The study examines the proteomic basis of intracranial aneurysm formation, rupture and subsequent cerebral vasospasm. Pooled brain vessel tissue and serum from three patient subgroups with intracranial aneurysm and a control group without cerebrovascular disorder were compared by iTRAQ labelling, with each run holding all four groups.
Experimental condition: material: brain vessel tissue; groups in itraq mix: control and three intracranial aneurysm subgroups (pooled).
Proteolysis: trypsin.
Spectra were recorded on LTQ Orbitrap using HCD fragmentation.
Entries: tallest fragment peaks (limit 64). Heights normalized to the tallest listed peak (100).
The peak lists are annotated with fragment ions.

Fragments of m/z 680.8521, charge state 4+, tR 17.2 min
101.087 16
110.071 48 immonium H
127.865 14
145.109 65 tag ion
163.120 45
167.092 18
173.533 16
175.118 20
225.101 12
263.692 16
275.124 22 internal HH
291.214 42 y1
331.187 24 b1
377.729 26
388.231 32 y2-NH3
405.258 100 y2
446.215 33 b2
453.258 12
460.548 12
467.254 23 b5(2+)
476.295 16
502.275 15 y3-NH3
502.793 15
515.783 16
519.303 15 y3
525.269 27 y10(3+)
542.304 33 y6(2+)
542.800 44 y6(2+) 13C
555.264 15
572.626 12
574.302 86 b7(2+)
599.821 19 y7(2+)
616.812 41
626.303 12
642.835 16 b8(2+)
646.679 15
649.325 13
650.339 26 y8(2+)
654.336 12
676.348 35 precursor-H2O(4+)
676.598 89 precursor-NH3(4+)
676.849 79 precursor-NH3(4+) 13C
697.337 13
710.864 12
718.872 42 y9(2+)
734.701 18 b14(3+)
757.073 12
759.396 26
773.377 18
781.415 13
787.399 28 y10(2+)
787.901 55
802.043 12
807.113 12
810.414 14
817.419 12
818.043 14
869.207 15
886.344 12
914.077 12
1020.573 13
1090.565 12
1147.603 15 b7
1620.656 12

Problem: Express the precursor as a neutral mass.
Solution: The calculation (m/z − 1.00728) × 4 returns 2719.379 Da.

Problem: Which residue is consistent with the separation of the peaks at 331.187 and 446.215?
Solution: Spacing 115.028 -> aspartate (D), residue mass 115.027.

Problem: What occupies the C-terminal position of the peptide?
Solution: It is lysine (K).

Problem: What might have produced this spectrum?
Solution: (+144.10)-WDTNK(+144.10)VDHHTDK(+144.10)YENNK(+144.10) - 0.99

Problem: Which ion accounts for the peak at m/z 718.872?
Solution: The peak at m/z 718.872 comes from y9(2+), that is, the last 9 residues (HTDKYENNK), charge 2+.

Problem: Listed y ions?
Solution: y1, y2, y3, y6, y7, y8, y9 and y10.

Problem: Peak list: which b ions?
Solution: b1, b2, b5, b7, b8 and b14.

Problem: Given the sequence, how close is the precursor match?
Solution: Since the calculated m/z is 680.8523, the error works out to -0.3 ppm.